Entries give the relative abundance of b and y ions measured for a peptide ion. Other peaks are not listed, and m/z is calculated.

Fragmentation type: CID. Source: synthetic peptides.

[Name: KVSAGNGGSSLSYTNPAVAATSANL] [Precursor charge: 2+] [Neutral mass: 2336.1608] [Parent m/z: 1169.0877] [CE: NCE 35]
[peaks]
386.240:18 <b4>
404.214:20 <y4>
443.261:11 <b5>
505.262:78 <y5>
523.267:17 <b12++>
557.304:21 <b6>
576.299:98 <y6>
614.326:23 <b7>
647.336:228 <y7>
655.323:7 <b14++>
671.347:19 <b8>
712.344:16 <b15++>
746.404:77 <y8>
758.379:57 <b9>
760.871:11 <b16++>
796.389:39 <b17++>
817.441:21 <y9>
845.411:107 <b10>
845.923:107 <b18++>
881.442:82 <b19++>
914.494:553 <y10>
916.961:146 <b20++>
958.495:531 <b11>
967.484:133 <b21++>
1011.000:130 <b22++>
1028.537:322 <y11>
1045.527:364 <b12>
1046.519:256 <b23++>
1103.540:371 <b24++>
1129.585:93 <y12>
1208.591:255 <b13>
1292.648:127 <y13>
1309.638:312 <b14>
1379.680:183 <y14>
1423.681:999 <b15>
1492.764:43 <y15>
1520.734:39 <b16>
1579.796:41 <y16>
1591.771:191 <b17>
1666.828:17 <y17>
1690.839:984 <b18>
1723.850:15 <y18>
1761.877:363 <b19>
1780.871:44 <y19>
1832.914:253 <b20>
1894.914:8 <y20>
1933.961:97 <b21>
1951.936:21 <y21>

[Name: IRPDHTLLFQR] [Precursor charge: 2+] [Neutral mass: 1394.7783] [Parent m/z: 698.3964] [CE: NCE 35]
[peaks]
270.192:92 <b2>
303.178:7 <y2>
310.169:2 <b5++>
338.711:4 <y5++>
360.693:7 <b6++>
367.245:3 <b3>
389.235:5 <y6++>
417.235:20 <b7++>
450.246:22 <y3>
457.764:19 <y7++>
473.777:17 <b8++>
482.272:725 <b4>
515.277:6 <y8++>
547.311:25 <b9++>
563.330:77 <y4>
563.804:77 <y9++>
611.341:35 <b10++>
619.331:35 <b5>
641.854:33 <y10++>
676.414:170 <y5>
720.379:10 <b6>
777.462:53 <y6>
833.463:35 <b7>
914.521:999 <y7>
946.547:56 <b8>
1029.548:14 <y8>
1093.615:39 <b9>
1126.600:369 <y9>
1221.674:64 <b10>

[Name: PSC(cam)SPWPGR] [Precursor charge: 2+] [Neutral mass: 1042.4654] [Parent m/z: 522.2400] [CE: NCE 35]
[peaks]
175.119:35 <y1>
185.092:107 <b2>
232.140:29 <y2>
258.140:5 <y4++>
306.666:34 <y5++>
329.193:562 <y3>
345.123:138 <b3>
350.182:8 <y6++>
430.198:99 <y7++>
432.155:276 <b4>
473.714:17 <y8++>
515.273:91 <y4>
529.208:29 <b5>
612.325:999 <y5>
699.357:544 <y6>
715.287:237 <b6>
812.340:29 <b7>
859.388:484 <y7>
869.361:25 <b8>
946.420:254 <y8>